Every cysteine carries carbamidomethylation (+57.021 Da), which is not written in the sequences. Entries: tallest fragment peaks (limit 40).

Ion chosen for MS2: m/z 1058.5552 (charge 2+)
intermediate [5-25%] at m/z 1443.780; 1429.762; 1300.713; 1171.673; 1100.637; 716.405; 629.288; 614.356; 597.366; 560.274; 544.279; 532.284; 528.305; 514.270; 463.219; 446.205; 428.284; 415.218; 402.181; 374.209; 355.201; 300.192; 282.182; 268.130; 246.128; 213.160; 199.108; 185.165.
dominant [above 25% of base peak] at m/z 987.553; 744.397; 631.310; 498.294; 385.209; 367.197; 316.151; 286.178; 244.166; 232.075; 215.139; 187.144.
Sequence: TLACLQEEALPYLGEALPK (0.99)
Chemical formula: C95H154N22O30S | Theoretical neutral mass: 2115.0922 Da | Bonds covered: 11 of 18 | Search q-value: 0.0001 | Source protein: Exportin-2 (A0A8R2ANK0) | Location: 575-593 | Order taken from the database: T1-L2, L5-Q6, P11-L13, G14-E15, A16-L17, P18-K19
Fragment annotation: 187.144: a2, 215.139: b2, 244.166: y2, 282.182: int. ALP, 286.178: b3, 374.209: int. LPY, 402.181: int. CLQ, 428.284: y4, 446.205: b4, 463.219: int. YLGE, 560.274: int. PYLGE, 614.356: y6, 631.310: int. PYLGEA, 987.553: y9, 1100.637: y10, 1171.673: y11, 1300.713: y12, 1429.762: y13

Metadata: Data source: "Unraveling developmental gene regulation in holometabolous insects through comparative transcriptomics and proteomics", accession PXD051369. Species of origin: Bombyx mori. Recorded for this sample: material: whole animal; time: egg, freshly laid (white); stage: egg. Proteins were digested with trypsin. Instrument and fragmentation method: Orbitrap Exploris 480, HCD.